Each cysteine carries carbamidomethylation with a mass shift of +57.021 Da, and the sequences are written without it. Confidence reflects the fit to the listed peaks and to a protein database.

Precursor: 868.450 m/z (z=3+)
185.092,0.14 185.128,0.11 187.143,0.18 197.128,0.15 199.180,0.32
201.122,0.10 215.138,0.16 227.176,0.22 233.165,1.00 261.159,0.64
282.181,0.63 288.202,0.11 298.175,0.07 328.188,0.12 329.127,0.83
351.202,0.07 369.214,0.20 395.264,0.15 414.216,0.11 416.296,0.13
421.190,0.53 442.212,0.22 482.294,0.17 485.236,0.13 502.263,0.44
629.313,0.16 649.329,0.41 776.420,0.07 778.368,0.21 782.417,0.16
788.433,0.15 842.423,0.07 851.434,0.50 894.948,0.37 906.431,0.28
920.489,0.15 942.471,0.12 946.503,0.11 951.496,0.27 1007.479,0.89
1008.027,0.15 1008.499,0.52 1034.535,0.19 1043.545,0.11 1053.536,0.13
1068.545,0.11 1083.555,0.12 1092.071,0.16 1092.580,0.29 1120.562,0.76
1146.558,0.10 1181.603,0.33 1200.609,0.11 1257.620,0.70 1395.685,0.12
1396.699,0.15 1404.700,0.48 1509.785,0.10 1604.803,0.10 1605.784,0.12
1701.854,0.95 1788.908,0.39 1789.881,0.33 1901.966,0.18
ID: FLCPAILSPSLFHLTQEFPTER, 99%
Modified residues: only the fixed ones
Chemical formula: C121H183N29O33S
Matched intensity: 80%
Bond coverage: 16 of 21
Taxon: Dreissena polymorpha
Measured neutral mass: 2602.328 Da
Order not fixed by the main ion series: F1-L2, S10-L11, P19-R22
Matched peaks: 502.26 (y4), 649.33 (y5), 778.37 (y6), 906.43 (y7), 1007.48 (y8), 1120.56 (y9), 1257.62 (y10), 629.31 (y10^2), 1404.70 (y11), 1604.80 (y13), 1701.85 (y14), 851.43 (y14^2), 1788.91 (y15), 894.95 (y15^2), 1901.97 (y16), 951.50 (y16^2), 1008.03 (y17^2), 1043.55 (y18^2), 1092.07 (y19^2), 261.16 (b2), 421.19 (b3), 485.24 (y4-NH3), 842.42 (y14-H2O^2), 1034.54 (y18-H2O^2), 1083.56 (y19-NH3^2), 1068.55 (b10-H2O), 233.17 (a2), 185.09 (int SP), 185.13 (int AI), 187.14 (int LT-CO), 197.13 (int LT-H2O), 199.18 (int IL-CO), 201.12 (int LS), 215.14 (int LT), 227.18 (int IL), 282.18 (int PAI), 298.18 (int LSP), 329.13 (int CPA), 395.26 (int PAIL), 442.21 (int LCPA), 482.29 (int PAILS), 1092.58 (y19^2 isotope)

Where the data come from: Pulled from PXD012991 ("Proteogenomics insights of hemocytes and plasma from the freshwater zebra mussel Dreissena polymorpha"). Material from Dreissena polymorpha was analysed. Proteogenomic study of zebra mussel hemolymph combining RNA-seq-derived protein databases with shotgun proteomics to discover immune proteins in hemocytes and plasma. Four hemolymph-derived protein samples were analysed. The protease used was trypsin. Instrument used: Q Exactive.